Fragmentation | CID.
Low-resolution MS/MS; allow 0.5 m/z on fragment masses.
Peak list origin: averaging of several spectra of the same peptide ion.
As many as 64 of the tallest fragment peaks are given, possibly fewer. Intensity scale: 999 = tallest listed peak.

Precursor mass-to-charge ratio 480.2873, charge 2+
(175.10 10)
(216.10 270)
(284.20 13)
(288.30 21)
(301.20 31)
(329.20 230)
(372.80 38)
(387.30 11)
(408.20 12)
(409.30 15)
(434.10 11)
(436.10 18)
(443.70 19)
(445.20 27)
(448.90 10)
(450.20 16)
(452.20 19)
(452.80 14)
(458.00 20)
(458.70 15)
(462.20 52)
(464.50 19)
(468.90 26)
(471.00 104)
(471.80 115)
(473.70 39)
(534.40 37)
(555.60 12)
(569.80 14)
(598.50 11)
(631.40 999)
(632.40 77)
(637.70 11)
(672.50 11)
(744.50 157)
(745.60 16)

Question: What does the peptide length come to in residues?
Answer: Length: 8 residues.

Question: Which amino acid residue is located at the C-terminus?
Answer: R = arginine.

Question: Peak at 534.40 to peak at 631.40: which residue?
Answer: Gap 97.00: proline (P), residue mass 97.05.

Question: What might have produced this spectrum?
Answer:
  TNIPFVLR, 0.99

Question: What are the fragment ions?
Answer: 216.10 b2, 288.30 y2, 301.20 a3, 329.20 b3, 372.80 y6++, 471.00 prec-H2O++, 534.40 y4, 631.40 y5, 632.40 y5 13C, 744.50 y6, 745.60 y6 13C

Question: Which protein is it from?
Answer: Pyruvate carboxylase (pyr1, Q9UUE1), residues 455 to 462.

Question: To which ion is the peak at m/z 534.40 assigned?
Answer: m/z 534.40 = y4; the last 4 residues (FVLR), charge 1+.